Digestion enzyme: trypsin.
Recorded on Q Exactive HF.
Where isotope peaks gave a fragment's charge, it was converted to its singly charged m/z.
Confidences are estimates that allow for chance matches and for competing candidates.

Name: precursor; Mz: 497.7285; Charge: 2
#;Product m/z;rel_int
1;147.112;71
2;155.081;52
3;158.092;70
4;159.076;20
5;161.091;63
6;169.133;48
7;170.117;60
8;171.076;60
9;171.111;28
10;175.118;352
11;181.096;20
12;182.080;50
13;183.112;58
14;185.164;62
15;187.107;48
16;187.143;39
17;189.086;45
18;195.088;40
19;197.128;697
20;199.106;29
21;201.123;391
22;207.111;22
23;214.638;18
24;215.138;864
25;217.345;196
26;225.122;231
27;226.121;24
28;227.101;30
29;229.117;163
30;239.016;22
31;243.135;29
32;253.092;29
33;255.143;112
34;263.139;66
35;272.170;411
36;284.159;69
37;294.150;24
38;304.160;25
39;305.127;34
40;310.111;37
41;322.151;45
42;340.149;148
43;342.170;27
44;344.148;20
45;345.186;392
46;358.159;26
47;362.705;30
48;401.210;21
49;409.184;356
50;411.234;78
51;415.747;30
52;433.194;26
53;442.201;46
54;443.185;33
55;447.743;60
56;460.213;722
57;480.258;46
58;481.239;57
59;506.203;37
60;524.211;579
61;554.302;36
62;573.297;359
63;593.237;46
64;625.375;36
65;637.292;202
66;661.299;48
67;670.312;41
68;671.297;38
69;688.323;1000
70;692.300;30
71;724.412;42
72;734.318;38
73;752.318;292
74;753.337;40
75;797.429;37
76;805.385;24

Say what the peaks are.
y1 +R = 175.118, y2 +M(ox) = 322.151, y3 +S = 409.184, y4 +D = 524.211, y5 +L = 637.292, y6 +D = 752.318, b2 +EI = 243.135, b3 +D = 358.159, y1-NH3 = 158.092, y2-NH3 = 305.127, y3-CH4SO = 345.186, y4-CH4SO = 460.213, y4-H2O = 506.203, y5-CH4SO = 573.297, y6-CH4SO = 688.323, y6-H2O = 734.318, b2-H2O = 225.122, b3-H2O = 340.149, a2 = 215.138

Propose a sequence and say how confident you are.
EIDLDSM(ox)R
Certainty: very high
Other candidates: none

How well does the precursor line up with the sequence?
Calculated m/z: 497.7291; error: -1.3 ppm.

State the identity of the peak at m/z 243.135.
m/z 243.135 is labelled b2, which refers to the first 2 residues (EI), charge 1+.

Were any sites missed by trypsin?
Missed sites: 0.